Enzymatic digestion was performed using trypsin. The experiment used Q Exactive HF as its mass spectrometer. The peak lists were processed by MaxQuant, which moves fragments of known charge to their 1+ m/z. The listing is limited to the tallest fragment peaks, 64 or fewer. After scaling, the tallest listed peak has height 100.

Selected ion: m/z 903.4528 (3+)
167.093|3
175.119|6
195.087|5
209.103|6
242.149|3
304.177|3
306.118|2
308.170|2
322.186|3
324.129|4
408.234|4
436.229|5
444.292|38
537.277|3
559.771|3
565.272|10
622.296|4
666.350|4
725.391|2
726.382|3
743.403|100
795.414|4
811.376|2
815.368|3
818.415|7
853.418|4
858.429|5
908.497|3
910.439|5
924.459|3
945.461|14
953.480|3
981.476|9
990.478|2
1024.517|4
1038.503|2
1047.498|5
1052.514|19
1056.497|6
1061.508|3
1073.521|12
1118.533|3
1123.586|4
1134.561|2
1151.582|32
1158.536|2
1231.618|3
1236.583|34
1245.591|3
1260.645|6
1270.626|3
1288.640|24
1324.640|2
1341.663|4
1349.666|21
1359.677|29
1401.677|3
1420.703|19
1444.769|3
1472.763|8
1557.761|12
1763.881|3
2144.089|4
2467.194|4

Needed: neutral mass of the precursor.
From (m/z − 1.00728) × 3 we get 2707.337 Da.

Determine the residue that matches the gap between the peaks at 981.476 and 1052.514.
The separation is 71.038, consistent with alanine (A) at residue mass 71.037.

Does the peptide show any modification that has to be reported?
No.

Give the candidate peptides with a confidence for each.
LQGHEGPVYAVHAIYQSDPSDGVIR
Confidence in the match: 99%

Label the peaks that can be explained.
- int. GH-CO, 167.09
- y1, 175.12
- int. GH, 195.09
- int. HA, 209.10
- b2, 242.15
- int. GHE-H2O, 306.12
- int. AVH, 308.17
- int. HAI, 322.19
- int. GHE, 324.13
- a4, 408.23
- b4, 436.23
- y4, 444.29
- a5, 537.28
- b5, 565.27
- b6, 622.30
- y7-H2O, 725.39
- y7-NH3, 726.38
- y7, 743.40
- b8, 818.42
- y8, 858.43
- y9, 945.46
- a9, 953.48
- b9, 981.48
- a10, 1024.52
- b10, 1052.51
- y10-NH3, 1056.50
- y10, 1073.52
- a11, 1123.59
- b11-NH3, 1134.56
- b11, 1151.58
- y11, 1236.58
- a12, 1260.65
- b12-H2O, 1270.63
- b12, 1288.64
- b13-H2O, 1341.66
- y12, 1349.67
- b13, 1359.68
- y13, 1420.70
- a14, 1444.77
- b14, 1472.76
- y14, 1557.76
- b16, 1763.88
- y20, 2144.09
- y23, 2467.19

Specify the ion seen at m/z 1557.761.
That peak, m/z 1557.761, is y14: the last 14 residues (HAIYQSDPSDGVIR), charge 1+.

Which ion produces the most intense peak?
Peak at m/z 743.403, assigned y7: the last 7 residues (PSDGVIR), charge 1+.

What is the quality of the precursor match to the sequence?
The m/z calculates to 903.4524, so the error is +0.4 ppm.